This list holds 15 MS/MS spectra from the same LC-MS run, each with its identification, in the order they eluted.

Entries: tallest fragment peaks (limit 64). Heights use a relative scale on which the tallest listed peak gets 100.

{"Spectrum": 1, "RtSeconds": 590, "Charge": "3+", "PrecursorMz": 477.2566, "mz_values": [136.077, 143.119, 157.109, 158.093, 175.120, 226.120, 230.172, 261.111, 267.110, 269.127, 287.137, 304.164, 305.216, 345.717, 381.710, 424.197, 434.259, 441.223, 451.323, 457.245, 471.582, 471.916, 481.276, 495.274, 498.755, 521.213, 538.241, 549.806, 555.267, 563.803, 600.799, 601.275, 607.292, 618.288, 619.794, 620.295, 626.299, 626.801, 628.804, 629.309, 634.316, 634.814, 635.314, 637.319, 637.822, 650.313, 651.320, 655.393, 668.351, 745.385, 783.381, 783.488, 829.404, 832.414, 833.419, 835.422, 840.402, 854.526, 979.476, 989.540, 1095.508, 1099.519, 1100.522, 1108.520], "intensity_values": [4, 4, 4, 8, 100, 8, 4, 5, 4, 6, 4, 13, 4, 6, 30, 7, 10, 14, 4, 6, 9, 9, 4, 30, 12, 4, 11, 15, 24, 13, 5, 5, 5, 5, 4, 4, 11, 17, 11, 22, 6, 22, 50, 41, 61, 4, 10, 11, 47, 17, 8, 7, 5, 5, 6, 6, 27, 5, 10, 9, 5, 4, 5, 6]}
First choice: (+304.21)-ERGDINHER, 0.99
Marked peaks: y1 (175.120); y2 (304.164); y3 (441.223); y4 (555.267); y5 (668.351); y6 (783.381); y7 (840.402); y8(2+) (498.755); b1 (434.259); b4(2+) (381.710); b6 (989.540); b6(2+) (495.274); b7(2+) (563.803); y1-18 (157.109); y1-17 (158.093); y2-17 (287.137); y3-17 (424.197); y4-17 (538.241); y5-17 (651.320); y8-17 (979.476); b4-17 (745.385); parent-17(3+) (471.582); internal HE (267.110); whole tag (305.216); parent-17(3+) 13C (471.916)

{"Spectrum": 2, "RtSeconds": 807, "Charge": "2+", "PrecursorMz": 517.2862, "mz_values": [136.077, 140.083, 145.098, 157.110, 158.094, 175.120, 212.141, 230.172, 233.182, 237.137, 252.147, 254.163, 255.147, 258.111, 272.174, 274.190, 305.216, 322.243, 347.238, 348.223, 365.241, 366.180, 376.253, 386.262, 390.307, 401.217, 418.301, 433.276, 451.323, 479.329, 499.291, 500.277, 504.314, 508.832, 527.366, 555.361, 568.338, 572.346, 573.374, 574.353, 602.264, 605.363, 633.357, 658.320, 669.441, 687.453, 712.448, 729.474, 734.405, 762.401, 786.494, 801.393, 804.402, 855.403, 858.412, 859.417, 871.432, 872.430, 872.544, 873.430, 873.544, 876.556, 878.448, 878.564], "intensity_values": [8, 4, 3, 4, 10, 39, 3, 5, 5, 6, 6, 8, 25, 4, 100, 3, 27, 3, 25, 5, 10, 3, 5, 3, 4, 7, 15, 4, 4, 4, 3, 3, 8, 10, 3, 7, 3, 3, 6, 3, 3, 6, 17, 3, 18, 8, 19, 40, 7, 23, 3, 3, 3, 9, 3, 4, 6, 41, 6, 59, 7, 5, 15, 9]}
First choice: (+304.21)-AGAEEPR, 0.90
Marked peaks: y1 (175.120); y2 (272.174); y3 (401.217); y6 (658.320); b1 (376.253); b2 (433.276); b3 (504.314); b4 (633.357); b5 (762.401); y1-18 (157.110); y1-17 (158.094); y2-18 (254.163); y2-17 (255.147); a4 (605.363); a5 (734.405); internal GAE (258.111); whole tag (305.216)

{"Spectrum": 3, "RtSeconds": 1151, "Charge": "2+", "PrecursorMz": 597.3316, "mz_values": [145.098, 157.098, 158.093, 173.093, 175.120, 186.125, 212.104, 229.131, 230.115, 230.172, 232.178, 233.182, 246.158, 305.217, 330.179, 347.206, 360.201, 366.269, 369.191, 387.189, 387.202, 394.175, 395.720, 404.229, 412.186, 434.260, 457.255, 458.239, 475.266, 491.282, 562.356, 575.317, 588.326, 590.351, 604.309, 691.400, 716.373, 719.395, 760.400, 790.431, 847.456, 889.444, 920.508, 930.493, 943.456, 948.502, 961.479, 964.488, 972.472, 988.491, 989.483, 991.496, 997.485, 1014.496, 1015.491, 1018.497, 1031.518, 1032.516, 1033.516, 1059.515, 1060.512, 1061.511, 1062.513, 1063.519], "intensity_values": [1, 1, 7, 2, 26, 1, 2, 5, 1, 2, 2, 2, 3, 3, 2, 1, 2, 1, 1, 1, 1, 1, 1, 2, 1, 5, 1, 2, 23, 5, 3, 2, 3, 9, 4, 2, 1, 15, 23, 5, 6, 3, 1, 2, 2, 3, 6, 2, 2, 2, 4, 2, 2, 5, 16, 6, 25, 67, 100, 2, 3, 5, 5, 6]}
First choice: (+304.21)-EGVEAGTAR, 0.99
Marked peaks: y1 (175.120); y2 (246.158); y3 (347.206); y4 (404.229); y5 (475.266); y6 (604.309); y8 (760.400); b1 (434.260); b2 (491.282); b3 (590.351); b4 (719.395); b5 (790.431); b6 (847.456); b7 (948.502); y1-17 (158.093); y2-17 (229.131); y3-17 (330.179); y4-17 (387.202); y5-18 (457.255); y5-17 (458.239); b7-18 (930.493); a3 (562.356); a4 (691.400); a7 (920.508); parent-18(2+) (588.326); internal AGT-18 (212.104); internal AGT (230.115); whole tag (305.217)

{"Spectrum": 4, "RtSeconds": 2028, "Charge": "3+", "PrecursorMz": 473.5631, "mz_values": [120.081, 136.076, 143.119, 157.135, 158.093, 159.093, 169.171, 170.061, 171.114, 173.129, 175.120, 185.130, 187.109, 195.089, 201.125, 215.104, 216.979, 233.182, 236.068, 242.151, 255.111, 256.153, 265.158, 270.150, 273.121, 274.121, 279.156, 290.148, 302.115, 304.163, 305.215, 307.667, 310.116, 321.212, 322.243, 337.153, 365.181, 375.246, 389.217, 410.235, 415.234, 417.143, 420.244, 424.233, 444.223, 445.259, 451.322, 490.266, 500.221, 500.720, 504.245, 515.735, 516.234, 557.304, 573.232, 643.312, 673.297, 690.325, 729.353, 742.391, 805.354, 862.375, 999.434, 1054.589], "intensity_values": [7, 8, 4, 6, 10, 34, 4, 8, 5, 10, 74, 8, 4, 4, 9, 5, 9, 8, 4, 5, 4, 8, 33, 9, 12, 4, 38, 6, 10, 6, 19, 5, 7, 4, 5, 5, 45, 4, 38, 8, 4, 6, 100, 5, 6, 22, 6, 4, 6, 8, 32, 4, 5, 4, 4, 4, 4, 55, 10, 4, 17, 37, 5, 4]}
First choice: (+304.21)-DHGDWDVDR, 0.99
Marked peaks: y1 (175.120); y2 (290.148); y3 (389.217); y4 (504.245); y5 (690.325); y6 (805.354); y7 (862.375); y8 (999.434); y8(2+) (500.221); b1 (420.244); b2 (557.304); b2(2+) (279.156); b3(2+) (307.667); b4 (729.353); b4(2+) (365.181); b6(2+) (515.735); y1-17 (158.093); y2-17 (273.121); y5-17 (673.297); y5-17(2+) (337.153); b2-18(2+) (270.150); internal DV-28 (187.109); internal HG (195.089); internal DV (215.104); internal DW-28 (274.121); internal DW (302.115); internal HGD (310.116); internal DWD (417.143); Imm-W (159.093); whole tag (305.215); y8(2+) 13C (500.720); b6(2+) 13C (516.234)

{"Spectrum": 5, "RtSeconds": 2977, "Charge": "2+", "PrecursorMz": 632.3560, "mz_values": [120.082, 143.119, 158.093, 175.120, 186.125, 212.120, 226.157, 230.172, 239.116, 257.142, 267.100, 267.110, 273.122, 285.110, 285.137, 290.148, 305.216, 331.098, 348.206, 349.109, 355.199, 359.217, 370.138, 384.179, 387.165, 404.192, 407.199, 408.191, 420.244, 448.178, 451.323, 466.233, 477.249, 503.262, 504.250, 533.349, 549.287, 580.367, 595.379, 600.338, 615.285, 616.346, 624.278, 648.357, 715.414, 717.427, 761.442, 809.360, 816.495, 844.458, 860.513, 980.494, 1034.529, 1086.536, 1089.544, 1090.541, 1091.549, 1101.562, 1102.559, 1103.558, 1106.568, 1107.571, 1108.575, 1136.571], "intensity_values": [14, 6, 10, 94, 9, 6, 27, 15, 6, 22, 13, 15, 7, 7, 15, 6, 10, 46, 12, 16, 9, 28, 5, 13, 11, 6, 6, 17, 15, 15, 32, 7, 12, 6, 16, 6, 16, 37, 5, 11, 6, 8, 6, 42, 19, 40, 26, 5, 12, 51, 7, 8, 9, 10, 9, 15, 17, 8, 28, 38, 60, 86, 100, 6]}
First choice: (+304.21)-DEVIVNDR, 0.90
Marked peaks: y1 (175.120); y2 (290.148); y3 (404.192); y4 (503.262); y5 (616.346); y6 (715.414); y7 (844.458); b1 (420.244); b2 (549.287); b3 (648.357); b4 (761.442); b5 (860.513); y1-17 (158.093); y2-17 (273.122); y3-17 (387.165); whole tag (305.216)

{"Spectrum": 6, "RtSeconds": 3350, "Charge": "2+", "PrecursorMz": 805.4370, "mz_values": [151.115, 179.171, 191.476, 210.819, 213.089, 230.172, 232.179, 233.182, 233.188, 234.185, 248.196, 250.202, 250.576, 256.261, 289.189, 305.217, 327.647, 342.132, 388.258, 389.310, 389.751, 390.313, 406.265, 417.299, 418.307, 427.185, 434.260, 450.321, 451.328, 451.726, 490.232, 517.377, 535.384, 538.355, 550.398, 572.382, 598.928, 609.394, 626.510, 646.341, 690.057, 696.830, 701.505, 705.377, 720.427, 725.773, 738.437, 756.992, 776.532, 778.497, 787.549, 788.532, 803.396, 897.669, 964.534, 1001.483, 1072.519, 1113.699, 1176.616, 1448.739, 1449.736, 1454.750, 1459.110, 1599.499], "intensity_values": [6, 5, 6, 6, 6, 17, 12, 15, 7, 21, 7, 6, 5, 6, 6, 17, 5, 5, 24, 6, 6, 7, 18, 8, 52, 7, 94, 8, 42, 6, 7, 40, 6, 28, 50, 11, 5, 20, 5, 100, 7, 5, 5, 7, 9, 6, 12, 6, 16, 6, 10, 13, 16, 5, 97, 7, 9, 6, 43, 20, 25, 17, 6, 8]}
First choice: (+304.21)-EPDPEEASK(+304.21), 0.90
Marked peaks: y2 (538.355); y3 (609.394); y4 (738.437); y6 (964.534); y8 (1176.616); b1 (434.260); b3 (646.341); b6 (1001.483); b7 (1072.519); y4-18 (720.427); a1 (406.265); internal PD (213.089); internal DPE (342.132); internal PEEA (427.185); whole tag (305.217)

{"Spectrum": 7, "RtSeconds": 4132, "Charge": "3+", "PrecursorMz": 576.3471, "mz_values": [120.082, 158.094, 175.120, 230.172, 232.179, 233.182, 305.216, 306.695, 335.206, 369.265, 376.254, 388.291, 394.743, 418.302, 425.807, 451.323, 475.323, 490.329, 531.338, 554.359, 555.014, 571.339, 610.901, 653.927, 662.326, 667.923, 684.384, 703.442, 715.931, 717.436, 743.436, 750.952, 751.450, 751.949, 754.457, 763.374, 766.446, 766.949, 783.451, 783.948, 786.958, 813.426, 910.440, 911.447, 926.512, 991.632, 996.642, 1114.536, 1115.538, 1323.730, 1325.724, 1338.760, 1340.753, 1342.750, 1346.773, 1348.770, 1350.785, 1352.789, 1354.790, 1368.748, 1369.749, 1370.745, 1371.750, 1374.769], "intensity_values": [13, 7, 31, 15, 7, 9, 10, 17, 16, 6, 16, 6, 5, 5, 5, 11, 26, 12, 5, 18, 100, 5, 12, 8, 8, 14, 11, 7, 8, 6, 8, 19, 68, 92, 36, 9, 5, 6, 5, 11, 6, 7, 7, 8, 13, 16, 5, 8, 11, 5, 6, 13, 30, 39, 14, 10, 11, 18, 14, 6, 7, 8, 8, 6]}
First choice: (+304.21)-K(+304.21)LEQLNAM(+15.99)R, 0.90
Marked peaks: y1 (175.120); b1(2+) (369.265); b2(2+) (425.807); b3(2+) (490.329); b4(2+) (554.359); b5(2+) (610.901); b6(2+) (667.923); b7(2+) (703.442); y1-17 (158.094); y6-64 (684.384); y7-64 (813.426); y8-64 (926.512); parent-64(3+) (555.014); whole tag (305.216)

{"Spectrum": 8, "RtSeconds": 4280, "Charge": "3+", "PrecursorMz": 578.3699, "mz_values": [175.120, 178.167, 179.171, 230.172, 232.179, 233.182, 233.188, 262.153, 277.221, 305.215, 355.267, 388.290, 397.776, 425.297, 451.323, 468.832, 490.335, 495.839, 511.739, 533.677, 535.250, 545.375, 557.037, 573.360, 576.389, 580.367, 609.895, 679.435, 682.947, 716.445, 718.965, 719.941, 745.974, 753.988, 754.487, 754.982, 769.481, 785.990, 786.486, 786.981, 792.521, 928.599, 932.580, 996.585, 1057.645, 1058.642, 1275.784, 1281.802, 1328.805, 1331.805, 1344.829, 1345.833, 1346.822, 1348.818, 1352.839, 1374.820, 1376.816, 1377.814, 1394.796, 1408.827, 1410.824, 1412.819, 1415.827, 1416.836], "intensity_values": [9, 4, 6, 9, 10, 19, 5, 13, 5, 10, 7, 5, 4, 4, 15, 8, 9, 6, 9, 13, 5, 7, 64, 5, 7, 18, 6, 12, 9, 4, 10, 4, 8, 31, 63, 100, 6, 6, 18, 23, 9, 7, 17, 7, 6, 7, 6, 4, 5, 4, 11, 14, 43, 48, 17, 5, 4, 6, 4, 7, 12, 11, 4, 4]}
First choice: (+304.21)-K(+304.21)GM(+15.99)LVEK(+304.21), 0.90
Marked peaks: y1 (451.323); y2 (580.367); y3 (679.435); y4 (792.521); y6 (996.585); b2(2+) (397.776); y6-64 (932.580); parent-64(3+) (557.037); whole tag (305.215)

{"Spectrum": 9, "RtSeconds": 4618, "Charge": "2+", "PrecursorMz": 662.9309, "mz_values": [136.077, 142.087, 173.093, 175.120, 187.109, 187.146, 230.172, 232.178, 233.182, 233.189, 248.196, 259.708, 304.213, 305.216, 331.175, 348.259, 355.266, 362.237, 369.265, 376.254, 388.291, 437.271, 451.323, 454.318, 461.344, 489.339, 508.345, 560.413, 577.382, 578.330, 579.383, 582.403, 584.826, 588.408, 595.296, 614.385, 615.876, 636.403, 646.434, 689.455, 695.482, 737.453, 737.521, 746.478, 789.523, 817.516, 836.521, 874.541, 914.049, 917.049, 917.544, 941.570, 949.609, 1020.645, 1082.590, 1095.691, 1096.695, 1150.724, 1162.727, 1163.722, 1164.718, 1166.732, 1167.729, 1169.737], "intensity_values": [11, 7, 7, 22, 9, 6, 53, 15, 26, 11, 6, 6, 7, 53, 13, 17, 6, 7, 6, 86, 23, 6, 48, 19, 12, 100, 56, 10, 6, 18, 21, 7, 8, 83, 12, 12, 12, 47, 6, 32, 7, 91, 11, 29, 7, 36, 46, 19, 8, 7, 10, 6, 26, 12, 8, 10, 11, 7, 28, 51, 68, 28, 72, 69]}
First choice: (+304.21)-ALVTGAGK(+304.21), 0.99
Marked peaks: y1 (451.323); y2 (508.345); y3 (579.383); y4 (636.403); y5 (737.453); y6 (836.521); y7 (949.609); b1 (376.254); b2 (489.339); b3 (588.408); b4 (689.455); b5 (746.478); b6 (817.516); b7 (874.541); a1 (348.259); a2 (461.344); a3 (560.413); a6 (789.523); whole tag (305.216)

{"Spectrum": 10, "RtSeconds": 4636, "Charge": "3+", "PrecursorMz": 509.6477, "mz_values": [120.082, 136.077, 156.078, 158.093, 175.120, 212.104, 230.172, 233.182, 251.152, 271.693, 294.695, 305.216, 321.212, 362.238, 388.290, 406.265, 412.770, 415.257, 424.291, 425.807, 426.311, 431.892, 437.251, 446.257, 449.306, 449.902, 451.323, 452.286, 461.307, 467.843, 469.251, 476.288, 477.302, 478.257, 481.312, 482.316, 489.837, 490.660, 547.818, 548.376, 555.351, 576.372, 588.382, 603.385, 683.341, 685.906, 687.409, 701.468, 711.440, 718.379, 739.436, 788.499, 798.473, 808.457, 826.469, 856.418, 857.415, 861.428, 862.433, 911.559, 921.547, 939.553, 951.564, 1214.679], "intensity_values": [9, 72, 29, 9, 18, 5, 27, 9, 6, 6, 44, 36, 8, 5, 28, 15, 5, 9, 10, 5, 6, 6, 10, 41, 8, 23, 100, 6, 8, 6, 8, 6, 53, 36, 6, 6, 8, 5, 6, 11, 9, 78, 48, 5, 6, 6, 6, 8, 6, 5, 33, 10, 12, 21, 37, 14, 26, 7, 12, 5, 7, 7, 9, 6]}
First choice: (+304.21)-TAVYSLHK(+304.21), 0.99
Marked peaks: y1 (451.323); y2 (588.382); y2(2+) (294.695); y3 (701.468); y4 (788.499); y5 (951.564); y5(2+) (476.288); b1 (406.265); b2 (477.302); b3 (576.372); b4 (739.436); b5 (826.469); b6 (939.553); b5-18 (808.457); b6-18 (921.547); a2 (449.306); a3 (548.376); a4 (711.440); a5 (798.473); a6 (911.559); internal LH (251.152); Imm-Y (136.077); whole tag (305.216)

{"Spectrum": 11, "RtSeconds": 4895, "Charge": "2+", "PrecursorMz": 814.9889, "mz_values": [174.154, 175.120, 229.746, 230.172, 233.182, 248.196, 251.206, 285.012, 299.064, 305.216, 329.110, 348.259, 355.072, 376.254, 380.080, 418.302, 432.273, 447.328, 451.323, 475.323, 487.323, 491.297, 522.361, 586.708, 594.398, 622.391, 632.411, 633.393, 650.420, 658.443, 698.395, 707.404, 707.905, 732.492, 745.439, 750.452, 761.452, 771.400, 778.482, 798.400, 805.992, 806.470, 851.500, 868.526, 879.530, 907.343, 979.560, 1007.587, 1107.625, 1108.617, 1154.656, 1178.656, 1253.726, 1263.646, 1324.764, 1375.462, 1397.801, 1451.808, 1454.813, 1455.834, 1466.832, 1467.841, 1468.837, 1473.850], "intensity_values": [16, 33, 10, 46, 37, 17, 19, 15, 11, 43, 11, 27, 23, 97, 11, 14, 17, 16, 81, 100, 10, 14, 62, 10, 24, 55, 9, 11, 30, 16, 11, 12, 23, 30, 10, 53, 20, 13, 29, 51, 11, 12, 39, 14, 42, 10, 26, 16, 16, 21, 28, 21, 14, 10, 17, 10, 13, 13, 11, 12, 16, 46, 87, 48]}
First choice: (+304.21)-AVFQTQQAK(+304.21), 0.99
Marked peaks: y1 (451.323); y2 (522.361); y3 (650.420); y4 (778.482); y5 (879.530); y6 (1007.587); y7 (1154.656); y8 (1253.726); b1 (376.254); b2 (475.323); b3 (622.391); b4 (750.452); b5 (851.500); b6 (979.560); b7 (1107.625); b8 (1178.656); y3-18 (632.411); y3-17 (633.393); y4-17 (761.452); a1 (348.259); a2 (447.328); a3 (594.398); parent-18(2+) (805.992); parent-17(2+) (806.470); whole tag (305.216)

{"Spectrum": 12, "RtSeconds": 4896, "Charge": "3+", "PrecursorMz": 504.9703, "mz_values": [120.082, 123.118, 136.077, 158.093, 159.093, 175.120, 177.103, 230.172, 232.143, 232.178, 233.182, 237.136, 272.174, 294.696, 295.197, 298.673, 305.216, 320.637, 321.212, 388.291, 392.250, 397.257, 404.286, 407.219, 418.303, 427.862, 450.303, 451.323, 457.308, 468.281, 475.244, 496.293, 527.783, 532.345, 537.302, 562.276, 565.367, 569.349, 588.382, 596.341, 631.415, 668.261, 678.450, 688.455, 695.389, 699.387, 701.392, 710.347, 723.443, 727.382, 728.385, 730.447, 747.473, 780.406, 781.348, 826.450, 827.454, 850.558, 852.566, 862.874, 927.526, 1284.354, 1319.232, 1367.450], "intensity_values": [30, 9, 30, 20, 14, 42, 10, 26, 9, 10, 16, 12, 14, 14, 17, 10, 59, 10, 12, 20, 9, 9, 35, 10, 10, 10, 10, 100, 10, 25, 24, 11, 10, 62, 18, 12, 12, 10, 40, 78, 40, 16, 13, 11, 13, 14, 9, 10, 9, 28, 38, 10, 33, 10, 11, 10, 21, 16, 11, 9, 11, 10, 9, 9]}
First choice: (+304.21)-YQMVVHK(+304.21), 0.95
Marked peaks: y1 (451.323); y2 (588.382); y2(2+) (294.696); b1 (468.281); b2 (596.341); b3 (727.382); b4 (826.450); a3 (699.387); Imm-Y (136.077); whole tag (305.216)

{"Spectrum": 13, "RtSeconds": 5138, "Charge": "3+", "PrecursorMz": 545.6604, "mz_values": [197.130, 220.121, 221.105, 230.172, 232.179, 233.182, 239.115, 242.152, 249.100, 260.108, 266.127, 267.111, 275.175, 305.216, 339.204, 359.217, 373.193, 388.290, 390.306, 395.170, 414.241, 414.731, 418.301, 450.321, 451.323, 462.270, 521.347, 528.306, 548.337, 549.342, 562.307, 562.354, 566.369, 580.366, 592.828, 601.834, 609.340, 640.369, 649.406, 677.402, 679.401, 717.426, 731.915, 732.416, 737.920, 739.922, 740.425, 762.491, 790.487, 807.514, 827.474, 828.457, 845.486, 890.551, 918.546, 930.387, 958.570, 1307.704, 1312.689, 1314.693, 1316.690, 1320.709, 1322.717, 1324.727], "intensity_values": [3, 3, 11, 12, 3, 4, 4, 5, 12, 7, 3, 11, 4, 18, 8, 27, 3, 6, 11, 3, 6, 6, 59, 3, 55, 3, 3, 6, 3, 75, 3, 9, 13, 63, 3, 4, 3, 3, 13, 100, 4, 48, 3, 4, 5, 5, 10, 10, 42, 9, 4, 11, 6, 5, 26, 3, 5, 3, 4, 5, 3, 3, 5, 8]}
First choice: (+304.21)-LMQLQHEK(+304.21), 0.99
Marked peaks: y1 (451.323); y2 (580.366); y3 (717.426); y3(2+) (359.217); y4 (845.486); y5 (958.570); y7(2+) (609.340); b1 (418.301); b2 (549.342); b3 (677.402); b4 (790.487); b5 (918.546); b6(2+) (528.306); b7(2+) (592.828); y2-18 (562.354); y4-18 (827.474); y4-17 (828.457); y4-18(2+) (414.241); y4-17(2+) (414.731); a1 (390.306); a2 (521.347); a3 (649.406); a4 (762.491); a5 (890.551); internal HE-28 (239.115); internal QL (242.152); internal HE-18 (249.100); internal MQ (260.108); internal QH (266.127); internal HE (267.111); internal MQL (373.193); internal QHE (395.170); whole tag (305.216)

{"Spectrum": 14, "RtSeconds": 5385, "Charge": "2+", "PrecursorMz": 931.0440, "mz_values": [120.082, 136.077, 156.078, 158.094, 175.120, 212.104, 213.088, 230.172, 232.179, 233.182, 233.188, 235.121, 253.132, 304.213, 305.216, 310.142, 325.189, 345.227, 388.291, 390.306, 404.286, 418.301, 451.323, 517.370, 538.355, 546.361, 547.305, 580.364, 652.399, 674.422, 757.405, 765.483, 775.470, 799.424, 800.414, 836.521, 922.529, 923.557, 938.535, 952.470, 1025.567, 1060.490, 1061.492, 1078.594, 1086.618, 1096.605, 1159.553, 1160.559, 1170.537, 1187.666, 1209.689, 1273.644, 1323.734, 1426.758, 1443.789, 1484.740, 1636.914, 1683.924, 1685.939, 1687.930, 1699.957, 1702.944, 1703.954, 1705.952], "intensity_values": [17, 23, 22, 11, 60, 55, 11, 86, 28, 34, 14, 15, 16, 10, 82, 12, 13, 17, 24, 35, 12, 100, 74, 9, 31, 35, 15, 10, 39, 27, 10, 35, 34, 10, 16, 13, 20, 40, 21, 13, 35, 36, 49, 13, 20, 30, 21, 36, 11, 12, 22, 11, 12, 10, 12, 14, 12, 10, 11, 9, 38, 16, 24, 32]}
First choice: (+304.21)-LQQTYSALNSK(+304.21), 0.99
Marked peaks: y1 (451.323); y2 (538.355); y3 (652.399); y4 (765.483); y5 (836.521); y6 (923.557); y7 (1086.618); y8 (1187.666); y10 (1443.789); b1 (418.301); b2 (546.361); b3 (674.422); b4 (775.470); b5 (938.535); b6 (1025.567); b7 (1096.605); b8 (1209.689); b9 (1323.734); y10-17 (1426.758); b7-18 (1078.594); a1 (390.306); parent-17(2+) (922.529); Imm-Y (136.077); whole tag (305.216)

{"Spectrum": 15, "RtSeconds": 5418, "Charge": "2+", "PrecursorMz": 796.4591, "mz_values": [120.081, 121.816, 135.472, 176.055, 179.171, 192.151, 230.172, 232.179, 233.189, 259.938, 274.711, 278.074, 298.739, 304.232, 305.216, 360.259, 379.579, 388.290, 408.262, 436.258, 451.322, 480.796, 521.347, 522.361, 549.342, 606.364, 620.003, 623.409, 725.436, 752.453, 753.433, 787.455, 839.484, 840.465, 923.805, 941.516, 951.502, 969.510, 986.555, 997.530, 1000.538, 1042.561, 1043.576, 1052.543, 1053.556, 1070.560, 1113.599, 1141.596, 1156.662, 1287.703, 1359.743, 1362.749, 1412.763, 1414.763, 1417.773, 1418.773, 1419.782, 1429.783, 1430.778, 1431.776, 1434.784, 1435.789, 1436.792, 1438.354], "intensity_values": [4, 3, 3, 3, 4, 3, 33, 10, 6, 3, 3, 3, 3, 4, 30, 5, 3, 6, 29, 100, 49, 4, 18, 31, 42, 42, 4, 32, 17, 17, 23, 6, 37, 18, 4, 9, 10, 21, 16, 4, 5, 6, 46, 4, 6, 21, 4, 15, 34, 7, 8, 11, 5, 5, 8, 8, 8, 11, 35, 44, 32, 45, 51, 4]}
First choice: (+304.21)-MIGFSETAK(+304.21), 0.99
Marked peaks: y1 (451.322); y2 (522.361); y3 (623.409); y4 (752.453); y5 (839.484); y6 (986.555); y7 (1043.576); y8 (1156.662); b1 (436.258); b2 (549.342); b3 (606.364); b4 (753.433); b5 (840.465); b6 (969.510); b7 (1070.560); b8 (1141.596); b6-18 (951.502); b7-18 (1052.543); a1 (408.262); a2 (521.347); a4 (725.436); a6 (941.516); a7 (1042.561); a8 (1113.599); parent-18(2+) (787.455); Imm-F (120.081); whole tag (305.216)

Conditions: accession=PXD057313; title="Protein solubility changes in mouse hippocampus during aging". Sample from Mus musculus. Conditions of this sample: run type: fraction series; material: hippocampus; fraction: 11. Proteolysis: trypsin. The fragmentation method was HCD, and the measurements were made on Orbitrap Exploris 480.